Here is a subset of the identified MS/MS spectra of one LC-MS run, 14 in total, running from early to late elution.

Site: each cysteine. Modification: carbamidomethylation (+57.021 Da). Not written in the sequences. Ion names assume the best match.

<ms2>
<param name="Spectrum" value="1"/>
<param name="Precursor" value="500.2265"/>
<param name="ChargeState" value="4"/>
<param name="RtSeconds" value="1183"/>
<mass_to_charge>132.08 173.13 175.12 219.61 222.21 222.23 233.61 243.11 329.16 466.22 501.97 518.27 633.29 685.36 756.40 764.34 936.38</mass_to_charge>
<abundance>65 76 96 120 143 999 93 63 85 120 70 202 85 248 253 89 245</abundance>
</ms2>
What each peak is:
m/z 175.12: y1+
m/z 518.27: y4+
m/z 633.29: y5+
m/z 764.34: y6+
m/z 936.38: y8+
m/z 329.16: b3+
m/z 466.22: b4+
m/z 233.61: b4++
Likeliest peptide: GRDHTVSATHGDMDQNTR (high)
PTMs: none
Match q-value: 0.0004
From protein: RNA helicase (KK1_009523, A0A151TTC6)
Neutral mass: 1996.877 Da

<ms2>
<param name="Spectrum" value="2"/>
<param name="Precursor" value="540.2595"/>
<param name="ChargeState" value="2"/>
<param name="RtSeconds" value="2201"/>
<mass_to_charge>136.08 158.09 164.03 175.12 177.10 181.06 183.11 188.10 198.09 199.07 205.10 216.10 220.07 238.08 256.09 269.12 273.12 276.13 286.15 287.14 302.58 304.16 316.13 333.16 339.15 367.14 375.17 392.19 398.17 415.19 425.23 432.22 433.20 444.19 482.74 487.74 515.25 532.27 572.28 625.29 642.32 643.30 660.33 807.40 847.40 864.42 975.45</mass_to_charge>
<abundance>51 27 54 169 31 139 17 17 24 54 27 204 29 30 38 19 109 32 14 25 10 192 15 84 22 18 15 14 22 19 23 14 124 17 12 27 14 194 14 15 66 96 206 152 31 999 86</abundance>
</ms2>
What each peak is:
m/z 175.12: y1+
m/z 304.16: y2+
m/z 433.20: y3+
m/z 532.27: y4+
m/z 660.33: y5+
m/z 807.40: y6+
m/z 864.42: y7+
m/z 216.10: b2+
m/z 273.12: b3+
m/z 158.09: y1-NH3+
m/z 286.15: y2-H2O+
m/z 287.14: y2-NH3+
m/z 415.19: y3-H2O+
m/z 515.25: y4-NH3+
m/z 642.32: y5-H2O+
m/z 643.30: y5-NH3+
m/z 847.40: y7-NH3+
m/z 975.45: y8-NH3+
m/z 487.74: y8-H2O++
m/z 198.09: b2-H2O+
m/z 199.07: b2-NH3+
m/z 256.09: b3-NH3+
m/z 188.10: a2+
m/z 177.10: internal-GF-CO
m/z 205.10: internal-GF
m/z 276.13: internal-FQ
m/z 333.16: internal-QGF
m/z 432.22: internal-GFQV
Likeliest peptide: SQGFQVEER (very high)
PTMs: none
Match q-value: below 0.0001
From protein: Branched-chain-amino-acid aminotransferase (KK1_044734, A0A151QVL0)
Neutral mass: 1078.504 Da

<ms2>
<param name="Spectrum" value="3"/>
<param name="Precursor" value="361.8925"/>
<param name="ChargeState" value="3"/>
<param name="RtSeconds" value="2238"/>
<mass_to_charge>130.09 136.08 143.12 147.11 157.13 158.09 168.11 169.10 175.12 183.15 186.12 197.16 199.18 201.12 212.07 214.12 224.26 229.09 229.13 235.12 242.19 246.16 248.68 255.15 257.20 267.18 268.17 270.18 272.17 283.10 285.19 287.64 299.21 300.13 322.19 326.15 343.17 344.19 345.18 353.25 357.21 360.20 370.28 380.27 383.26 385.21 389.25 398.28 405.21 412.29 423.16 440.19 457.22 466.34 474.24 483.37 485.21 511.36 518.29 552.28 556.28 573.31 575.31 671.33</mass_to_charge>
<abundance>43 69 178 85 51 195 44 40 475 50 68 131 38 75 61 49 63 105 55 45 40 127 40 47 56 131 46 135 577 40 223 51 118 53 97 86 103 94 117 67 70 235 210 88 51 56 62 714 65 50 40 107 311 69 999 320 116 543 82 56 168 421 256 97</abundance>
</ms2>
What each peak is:
m/z 175.12: y1+
m/z 246.16: y2+
m/z 360.20: y3+
m/z 474.24: y4+
m/z 573.31: y5+
m/z 186.12: b2+
m/z 285.19: b3+
m/z 398.28: b4+
m/z 511.36: b5+
m/z 158.09: y1-NH3+
m/z 229.13: y2-NH3+
m/z 343.17: y3-NH3+
m/z 457.22: y4-NH3+
m/z 556.28: y5-NH3+
m/z 168.11: b2-H2O+
m/z 169.10: b2-NH3+
m/z 267.18: b3-H2O+
m/z 268.17: b3-NH3+
m/z 380.27: b4-H2O+
m/z 257.20: a3+
m/z 370.28: a4+
m/z 483.37: a5+
m/z 214.12: internal-VN
m/z 229.09: internal-NN
m/z 270.18: internal-GVL
m/z 300.13: internal-NNA
m/z 383.26: internal-GVLI
Likeliest peptide: KGVLIVNNAR (very high)
PTMs: none
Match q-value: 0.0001
From protein: Formate dehydrogenase, mitochondrial (KK1_039437, A0A151R9F0)
Neutral mass: 1082.656 Da

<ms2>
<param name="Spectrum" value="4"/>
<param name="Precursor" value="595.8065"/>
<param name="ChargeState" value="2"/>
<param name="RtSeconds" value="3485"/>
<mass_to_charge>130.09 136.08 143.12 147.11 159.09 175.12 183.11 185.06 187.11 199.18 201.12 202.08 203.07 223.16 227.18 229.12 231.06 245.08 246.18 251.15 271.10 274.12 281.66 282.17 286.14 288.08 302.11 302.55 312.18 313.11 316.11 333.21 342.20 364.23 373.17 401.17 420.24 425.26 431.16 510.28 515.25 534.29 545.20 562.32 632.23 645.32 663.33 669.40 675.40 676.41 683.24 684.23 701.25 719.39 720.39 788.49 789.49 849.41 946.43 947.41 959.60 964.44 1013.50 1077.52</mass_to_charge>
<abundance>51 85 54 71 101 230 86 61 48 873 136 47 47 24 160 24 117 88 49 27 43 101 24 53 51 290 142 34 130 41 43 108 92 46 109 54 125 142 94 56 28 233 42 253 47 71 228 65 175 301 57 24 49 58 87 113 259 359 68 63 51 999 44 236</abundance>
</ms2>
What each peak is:
m/z 147.11: y1+
m/z 246.18: y2+
m/z 333.21: y3+
m/z 420.24: y4+
m/z 534.29: y5+
m/z 663.33: y6+
m/z 849.41: y7+
m/z 964.44: y8+
m/z 1077.52: y9+
m/z 227.18: b2+
m/z 342.20: b3+
m/z 130.09: y1-NH3+
m/z 645.32: y6-H2O+
m/z 946.43: y8-H2O+
m/z 947.41: y8-NH3+
m/z 199.18: a2+
m/z 187.11: internal-SV
m/z 201.12: internal-ID-CO
m/z 202.08: internal-NS
m/z 229.12: internal-ID
m/z 274.12: internal-DW-CO
m/z 302.11: internal-DW
m/z 431.16: internal-DWE
m/z 545.20: internal-DWEN
m/z 159.09: W immonium
Likeliest peptide: IIDWENSSVK (very high)
PTMs: none
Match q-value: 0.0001
From protein: Aconitate hydratase (KK1_034738, A0A151RMM1)
Neutral mass: 1189.598 Da

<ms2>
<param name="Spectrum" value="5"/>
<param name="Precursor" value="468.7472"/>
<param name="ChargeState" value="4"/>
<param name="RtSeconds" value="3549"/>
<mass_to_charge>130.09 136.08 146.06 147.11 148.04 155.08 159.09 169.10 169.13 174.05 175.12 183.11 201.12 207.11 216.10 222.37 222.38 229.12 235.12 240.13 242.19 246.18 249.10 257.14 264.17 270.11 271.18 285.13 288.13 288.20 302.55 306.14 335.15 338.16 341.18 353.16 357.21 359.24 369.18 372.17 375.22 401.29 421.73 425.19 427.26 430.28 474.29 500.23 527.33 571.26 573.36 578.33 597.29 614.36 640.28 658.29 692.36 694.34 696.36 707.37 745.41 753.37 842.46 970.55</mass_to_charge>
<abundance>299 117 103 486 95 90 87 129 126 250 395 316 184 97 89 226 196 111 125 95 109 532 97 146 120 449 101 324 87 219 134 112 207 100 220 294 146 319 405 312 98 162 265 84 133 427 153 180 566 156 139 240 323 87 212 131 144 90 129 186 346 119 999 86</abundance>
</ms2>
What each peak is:
m/z 147.11: y1+
m/z 246.18: y2+
m/z 375.22: y3+
m/z 474.29: y4+
m/z 573.36: y5+
m/z 745.41: y7+
m/z 842.46: y8+
m/z 421.73: y8++
m/z 970.55: y9+
m/z 130.09: y1-NH3+
m/z 357.21: y3-H2O+
m/z 270.11: internal-PGD
m/z 288.13: internal-FAS-H2O
m/z 306.14: internal-FAS
m/z 335.15: internal-SQH-H2O
m/z 353.16: internal-SQH
m/z 369.18: internal-PGDV
m/z 500.23: internal-SQHF
m/z 597.29: internal-PGDVVE
Likeliest peptide: MSQHFASLKPGDVVEVK (very high)
PTMs: none
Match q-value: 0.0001
From protein: NADH-cytochrome b5 reductase (KK1_027039, A0A151S8K6)
Neutral mass: 1870.960 Da

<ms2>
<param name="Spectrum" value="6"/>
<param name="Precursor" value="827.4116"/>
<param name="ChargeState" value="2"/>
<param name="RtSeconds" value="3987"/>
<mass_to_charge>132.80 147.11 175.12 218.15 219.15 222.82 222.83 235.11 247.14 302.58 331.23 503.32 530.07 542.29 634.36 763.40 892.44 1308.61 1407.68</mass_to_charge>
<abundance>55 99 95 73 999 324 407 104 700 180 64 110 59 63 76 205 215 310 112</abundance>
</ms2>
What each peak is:
m/z 147.11: y1+
m/z 218.15: y2+
m/z 331.23: y3+
m/z 503.32: y5+
m/z 634.36: y6+
m/z 763.40: y7+
m/z 892.44: y8+
m/z 1308.61: y12+
m/z 1407.68: y13+
m/z 247.14: b2+
m/z 219.15: a2+
Likeliest peptide: FVVSSNQEEMTALAK (very high)
PTMs: none
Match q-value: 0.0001
From protein: Cinnamyl alcohol dehydrogenase 1 (KK1_017659, A0A151T7W0)
Neutral mass: 1652.809 Da

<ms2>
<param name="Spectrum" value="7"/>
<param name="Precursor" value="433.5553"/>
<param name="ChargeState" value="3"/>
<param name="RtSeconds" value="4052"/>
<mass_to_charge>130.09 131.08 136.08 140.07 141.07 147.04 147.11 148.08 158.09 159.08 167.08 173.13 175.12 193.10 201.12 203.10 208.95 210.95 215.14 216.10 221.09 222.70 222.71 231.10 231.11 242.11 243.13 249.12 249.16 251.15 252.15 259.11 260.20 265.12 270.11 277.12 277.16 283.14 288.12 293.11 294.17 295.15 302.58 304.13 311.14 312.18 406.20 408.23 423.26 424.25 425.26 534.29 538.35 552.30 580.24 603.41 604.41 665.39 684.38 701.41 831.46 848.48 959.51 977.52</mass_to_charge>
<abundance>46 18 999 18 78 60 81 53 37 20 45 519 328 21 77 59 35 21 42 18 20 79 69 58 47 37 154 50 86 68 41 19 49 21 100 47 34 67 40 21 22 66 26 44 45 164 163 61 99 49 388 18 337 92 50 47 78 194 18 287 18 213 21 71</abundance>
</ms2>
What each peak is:
m/z 175.12: y1+
m/z 312.18: y2+
m/z 425.26: y3+
m/z 538.35: y4+
m/z 701.41: y5+
m/z 848.48: y6+
m/z 977.52: y7+
m/z 221.09: b2+
m/z 158.09: y1-NH3+
m/z 294.17: y2-H2O+
m/z 295.15: y2-NH3+
m/z 408.23: y3-NH3+
m/z 684.38: y5-NH3+
m/z 831.46: y6-NH3+
m/z 959.51: y7-H2O+
m/z 304.13: b3-H2O+
m/z 580.24: b5-H2O+
m/z 193.10: a2+
m/z 131.08: internal-GT-CO
m/z 141.07: internal-GT-H2O
m/z 159.08: internal-GT
m/z 203.10: internal-TE-CO
m/z 231.10: internal-TE
m/z 249.12: internal-EF-CO
m/z 249.16: internal-YI-CO
m/z 251.15: internal-LH
m/z 259.11: internal-EF-H2O
m/z 270.11: internal-GTE-H2O
m/z 277.12: internal-EF
m/z 277.16: internal-YI
m/z 283.14: internal-FY-CO
m/z 288.12: internal-GTE
m/z 311.14: internal-FY
m/z 136.08: Y immonium
Likeliest peptide: YGTEFYILHR (very high)
PTMs: none
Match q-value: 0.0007
From protein: aspartate--tRNA ligase (KK1_004952, A0A151TZF2)
Neutral mass: 1297.644 Da

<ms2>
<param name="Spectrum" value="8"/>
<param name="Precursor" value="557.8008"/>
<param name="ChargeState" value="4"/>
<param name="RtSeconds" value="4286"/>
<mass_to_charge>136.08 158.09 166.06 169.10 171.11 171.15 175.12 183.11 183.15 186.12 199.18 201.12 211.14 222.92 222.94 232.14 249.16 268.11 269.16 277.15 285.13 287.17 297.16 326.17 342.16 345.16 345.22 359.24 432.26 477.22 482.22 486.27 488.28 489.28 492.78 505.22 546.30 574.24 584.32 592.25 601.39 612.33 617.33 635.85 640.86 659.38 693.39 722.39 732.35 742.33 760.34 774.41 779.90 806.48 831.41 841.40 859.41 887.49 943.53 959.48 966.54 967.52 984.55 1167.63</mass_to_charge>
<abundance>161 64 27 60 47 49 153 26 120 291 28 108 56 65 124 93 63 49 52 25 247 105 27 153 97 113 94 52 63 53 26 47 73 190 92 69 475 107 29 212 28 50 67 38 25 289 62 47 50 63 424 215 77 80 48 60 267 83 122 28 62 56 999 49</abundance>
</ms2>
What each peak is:
m/z 175.12: y1+
m/z 232.14: y2+
m/z 345.22: y3+
m/z 432.26: y4+
m/z 489.28: y5+
m/z 546.30: y6+
m/z 659.38: y7+
m/z 774.41: y8+
m/z 887.49: y9+
m/z 984.55: y10+
m/z 492.78: y10++
m/z 635.85: y13++
m/z 285.13: b2+
m/z 342.16: b3+
m/z 505.22: b4+
m/z 592.25: b5+
m/z 345.16: b6++
m/z 760.34: b7+
m/z 859.41: b8+
m/z 158.09: y1-NH3+
m/z 966.54: y10-H2O+
m/z 967.52: y10-NH3+
m/z 574.24: b5-H2O+
m/z 742.33: b7-H2O+
m/z 841.40: b8-H2O+
m/z 477.22: a4+
m/z 732.35: a7+
m/z 831.41: a8+
m/z 169.10: internal-PA
m/z 171.11: internal-AV
m/z 183.11: internal-VT-H2O
m/z 183.15: internal-PI-CO
m/z 186.12: internal-GK
m/z 201.12: internal-VT
m/z 211.14: internal-PI
m/z 269.16: internal-TGK-H2O
m/z 287.17: internal-TGK
m/z 326.17: internal-PID
m/z 136.08: Y immonium
Likeliest peptide: FHGYSPAVVTGKPIDLGGSLGR (very high)
PTMs: none
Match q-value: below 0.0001
From protein: Glutamate dehydrogenase (KK1_018373, A0A151T9S6)
Neutral mass: 2227.174 Da

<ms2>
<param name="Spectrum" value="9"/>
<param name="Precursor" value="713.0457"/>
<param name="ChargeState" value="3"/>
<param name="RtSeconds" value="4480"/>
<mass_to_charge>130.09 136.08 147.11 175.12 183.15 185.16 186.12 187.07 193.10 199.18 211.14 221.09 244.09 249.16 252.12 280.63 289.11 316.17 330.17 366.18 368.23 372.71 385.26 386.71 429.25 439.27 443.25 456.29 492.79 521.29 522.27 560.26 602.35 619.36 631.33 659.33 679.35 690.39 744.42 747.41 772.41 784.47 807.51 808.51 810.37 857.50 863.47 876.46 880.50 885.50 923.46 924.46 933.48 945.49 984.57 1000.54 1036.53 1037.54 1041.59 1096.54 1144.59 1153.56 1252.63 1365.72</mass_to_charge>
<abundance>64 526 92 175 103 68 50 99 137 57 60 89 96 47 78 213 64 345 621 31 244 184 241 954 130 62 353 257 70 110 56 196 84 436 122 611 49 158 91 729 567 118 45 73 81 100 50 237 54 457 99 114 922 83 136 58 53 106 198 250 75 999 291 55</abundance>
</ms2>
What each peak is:
m/z 175.12: y1+
m/z 385.26: y3+
m/z 456.29: y4+
m/z 619.36: y5+
m/z 690.39: y6+
m/z 747.41: y7+
m/z 876.46: y8+
m/z 933.48: y9+
m/z 1096.54: y10+
m/z 1153.56: y11+
m/z 1252.63: y12+
m/z 1365.72: y13+
m/z 366.18: b3+
m/z 252.12: b4++
m/z 560.26: b5+
m/z 280.63: b5++
m/z 659.33: b6+
m/z 330.17: b6++
m/z 772.41: b7+
m/z 386.71: b7++
m/z 885.50: b8+
m/z 443.25: b8++
m/z 984.57: b9+
m/z 492.79: b9++
m/z 1041.59: b10+
m/z 521.29: b10++
m/z 631.33: b12++
m/z 368.23: y3-NH3+
m/z 439.27: y4-NH3+
m/z 744.42: a7+
m/z 857.50: a8+
m/z 183.15: internal-PI-CO
m/z 187.07: internal-GE
m/z 193.10: internal-GY-CO
m/z 211.14: internal-PI
m/z 221.09: internal-GY
m/z 244.09: internal-GEG
m/z 136.08: Y immonium
Likeliest peptide: HLDHGVLLVGYGEGAYAPIR (very high)
PTMs: none
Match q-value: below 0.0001
From protein: Cysteine proteinase 15A (KK1_031833, A0A151RVH2)
Neutral mass: 2136.115 Da

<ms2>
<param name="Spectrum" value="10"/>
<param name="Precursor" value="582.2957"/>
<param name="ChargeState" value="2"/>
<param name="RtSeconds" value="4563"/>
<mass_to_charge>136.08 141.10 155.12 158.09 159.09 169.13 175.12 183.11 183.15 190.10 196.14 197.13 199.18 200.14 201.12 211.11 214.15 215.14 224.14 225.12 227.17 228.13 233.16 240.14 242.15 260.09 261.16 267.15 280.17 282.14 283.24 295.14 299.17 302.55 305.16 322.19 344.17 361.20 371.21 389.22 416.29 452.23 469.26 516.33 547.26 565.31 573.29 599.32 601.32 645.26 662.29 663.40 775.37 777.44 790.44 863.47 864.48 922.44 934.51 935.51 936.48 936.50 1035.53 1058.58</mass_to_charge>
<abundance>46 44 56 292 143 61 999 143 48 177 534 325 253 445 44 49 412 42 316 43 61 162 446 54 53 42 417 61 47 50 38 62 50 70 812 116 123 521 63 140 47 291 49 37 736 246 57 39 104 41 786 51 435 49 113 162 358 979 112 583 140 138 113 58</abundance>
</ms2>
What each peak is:
m/z 175.12: y1+
m/z 361.20: y2+
m/z 547.26: y4+
m/z 662.29: y5+
m/z 775.37: y6+
m/z 922.44: y7+
m/z 1035.53: y8+
m/z 242.15: b2+
m/z 389.22: b3+
m/z 158.09: y1-NH3+
m/z 344.17: y2-NH3+
m/z 645.26: y5-NH3+
m/z 224.14: b2-H2O+
m/z 225.12: b2-NH3+
m/z 371.21: b3-H2O+
m/z 599.32: b5-H2O+
m/z 214.15: a2+
m/z 573.29: prec-H2O++
m/z 233.16: internal-LF-CO
m/z 261.16: internal-LF
m/z 159.09: W immonium
Likeliest peptide: QLFIDGEWR (very high)
PTMs: none
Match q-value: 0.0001
From protein: aminobutyraldehyde dehydrogenase (KK1_031366, A0A151RWX6)
Neutral mass: 1162.577 Da

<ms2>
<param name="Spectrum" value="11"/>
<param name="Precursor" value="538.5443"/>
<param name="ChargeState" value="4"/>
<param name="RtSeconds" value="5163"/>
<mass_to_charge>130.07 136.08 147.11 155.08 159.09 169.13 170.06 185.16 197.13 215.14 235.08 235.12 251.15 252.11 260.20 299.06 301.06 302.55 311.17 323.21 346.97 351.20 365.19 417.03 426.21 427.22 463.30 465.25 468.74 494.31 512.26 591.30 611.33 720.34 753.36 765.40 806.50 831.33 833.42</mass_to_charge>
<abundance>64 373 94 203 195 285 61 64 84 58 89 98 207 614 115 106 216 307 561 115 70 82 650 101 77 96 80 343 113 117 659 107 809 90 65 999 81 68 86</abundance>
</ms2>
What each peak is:
m/z 147.11: y1+
m/z 260.20: y2+
m/z 591.30: y5+
m/z 720.34: y6+
m/z 833.42: y7+
m/z 251.15: b2+
m/z 463.30: b4+
m/z 468.74: b8++
m/z 465.25: y8-NH3++
Likeliest peptide: HLIVKDDDIVGILETDDIK (high)
PTMs: none
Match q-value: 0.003
From protein: 20 kDa chaperonin, chloroplastic (KK1_042364, A0A151R1R8)
Neutral mass: 2150.148 Da

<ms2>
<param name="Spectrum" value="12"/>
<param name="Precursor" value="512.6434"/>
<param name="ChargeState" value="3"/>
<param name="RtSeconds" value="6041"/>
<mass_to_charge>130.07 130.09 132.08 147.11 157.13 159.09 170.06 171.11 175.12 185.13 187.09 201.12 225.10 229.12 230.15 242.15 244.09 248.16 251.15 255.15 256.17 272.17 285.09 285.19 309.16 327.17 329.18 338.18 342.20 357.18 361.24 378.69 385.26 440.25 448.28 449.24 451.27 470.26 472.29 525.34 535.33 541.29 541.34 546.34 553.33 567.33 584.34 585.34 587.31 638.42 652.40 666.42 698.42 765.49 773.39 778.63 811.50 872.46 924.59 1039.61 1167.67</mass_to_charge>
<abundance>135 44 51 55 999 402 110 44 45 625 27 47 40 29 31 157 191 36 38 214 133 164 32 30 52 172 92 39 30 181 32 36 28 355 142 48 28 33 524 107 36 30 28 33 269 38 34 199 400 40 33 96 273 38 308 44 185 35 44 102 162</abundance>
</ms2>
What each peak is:
m/z 147.11: y1+
m/z 248.16: y2+
m/z 361.24: y3+
m/z 448.28: y4+
m/z 585.34: y5+
m/z 698.42: y6+
m/z 811.50: y7+
m/z 924.59: y8+
m/z 1039.61: y9+
m/z 1167.67: y11+
m/z 584.34: y11++
m/z 451.27: y13+++
m/z 185.13: b2+
m/z 256.17: b3+
m/z 130.09: y1-NH3+
m/z 230.15: y2-H2O+
m/z 567.33: y5-H2O+
m/z 157.13: a2+
m/z 242.15: internal-ALG
m/z 244.09: internal-GAD
m/z 338.18: internal-LHS
m/z 342.20: internal-DLI
m/z 357.18: internal-LGAD
Likeliest peptide: ALALGADLILHSLTK (very high)
PTMs: none
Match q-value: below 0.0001
From protein: plant cystathionine gamma-synthase (KK1_019283, A0A151TCB0)
Neutral mass: 1534.908 Da
Another precursor seems to contribute: IPTQLIVWDSLPR (3+), giving y1+ 175.12, y2+ 272.17, y3+ 385.26, b4+ 440.25, y4+ 472.29, b5+ 553.33, y5+ 587.31, b6+ 666.42, b7+ 765.49, y6+ 773.39, y7+ 872.46

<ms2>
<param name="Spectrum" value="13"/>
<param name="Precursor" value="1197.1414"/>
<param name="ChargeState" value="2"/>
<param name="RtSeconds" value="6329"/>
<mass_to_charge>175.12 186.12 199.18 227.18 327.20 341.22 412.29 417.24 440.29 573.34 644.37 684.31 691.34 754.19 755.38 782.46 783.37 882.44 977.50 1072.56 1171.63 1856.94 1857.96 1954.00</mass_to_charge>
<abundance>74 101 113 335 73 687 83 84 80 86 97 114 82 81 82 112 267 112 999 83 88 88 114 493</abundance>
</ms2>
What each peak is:
m/z 417.24: y4+
m/z 573.34: y6+
m/z 644.37: y7+
m/z 1072.56: y11+
m/z 1171.63: y12+
m/z 1856.94: y18+
m/z 1954.00: y19+
m/z 977.50: y19++
m/z 227.18: b2+
m/z 341.22: b3+
m/z 440.29: b4+
m/z 199.18: a2+
m/z 412.29: a4+
m/z 327.20: internal-LNV
m/z 684.31: internal-PPSECI
m/z 1857.96: y18+ iso1
Likeliest peptide: ILNVPPSECIVVEDALAGVQAAK (high)
PTMs: only the fixed ones
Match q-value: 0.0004
From protein: NHL repeat-containing protein 2 (KK1_010556, A0A151TWA2)
Neutral mass: 2392.268 Da

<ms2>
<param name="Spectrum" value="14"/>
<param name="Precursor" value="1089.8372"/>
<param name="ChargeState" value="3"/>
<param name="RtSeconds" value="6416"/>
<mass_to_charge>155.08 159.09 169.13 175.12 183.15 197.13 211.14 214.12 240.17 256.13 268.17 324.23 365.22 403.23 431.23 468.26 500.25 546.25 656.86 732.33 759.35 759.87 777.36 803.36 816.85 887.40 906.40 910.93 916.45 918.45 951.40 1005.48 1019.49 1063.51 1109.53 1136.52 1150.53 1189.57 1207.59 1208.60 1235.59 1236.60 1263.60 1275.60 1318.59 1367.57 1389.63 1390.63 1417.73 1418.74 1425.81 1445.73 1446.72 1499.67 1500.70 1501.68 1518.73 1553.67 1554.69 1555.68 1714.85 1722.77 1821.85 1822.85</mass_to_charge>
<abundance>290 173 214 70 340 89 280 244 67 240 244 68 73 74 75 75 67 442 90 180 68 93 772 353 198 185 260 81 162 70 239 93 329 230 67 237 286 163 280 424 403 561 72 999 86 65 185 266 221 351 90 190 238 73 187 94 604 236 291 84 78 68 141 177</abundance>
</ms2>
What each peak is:
m/z 777.36: y7+
m/z 906.40: y8+
m/z 1019.49: y9+
m/z 1150.53: y10+
m/z 1263.60: y11+
m/z 1518.73: y14+
m/z 759.87: y14++
m/z 1714.85: y16+
m/z 951.40: b8+
m/z 1367.57: b12+
m/z 1553.67: b13+
m/z 759.35: y7-H2O+
m/z 197.13: b2-CH4SO+
m/z 887.40: b8-CH4SO+
m/z 816.85: b14-H2O++
m/z 256.13: internal-PGT
m/z 500.25: internal-PGTLM
m/z 159.09: W immonium
Likeliest peptide: LM[+15.9949]DYGFHAPTMSWPVPGTLMIEPTESESK (high)
PTMs: oxidation on M2
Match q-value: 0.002
From protein: Glycine cleavage system P protein (KK1_004834, A0A151TYW0)
Neutral mass: 3266.490 Da
Another precursor seems to contribute: QLRPYMESMVPLPGIYDPDFIAANQEDR (3+), giving y1+ 175.12, y6+ 732.33, y7+ 803.36, y8+ 916.45, b7+ 918.45, b8+ 1005.48, y9+ 1063.51, b9+ 1136.52, b10+ 1235.59, y11+ 1275.60, y12+ 1390.63, b12+ 1445.73

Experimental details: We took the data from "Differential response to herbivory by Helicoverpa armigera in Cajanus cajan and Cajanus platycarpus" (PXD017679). The material is from Cajanus cajan. Experimental condition: material: leaf. The enzyme used for digestion was trypsin. Which instrument? Q Exactive HF.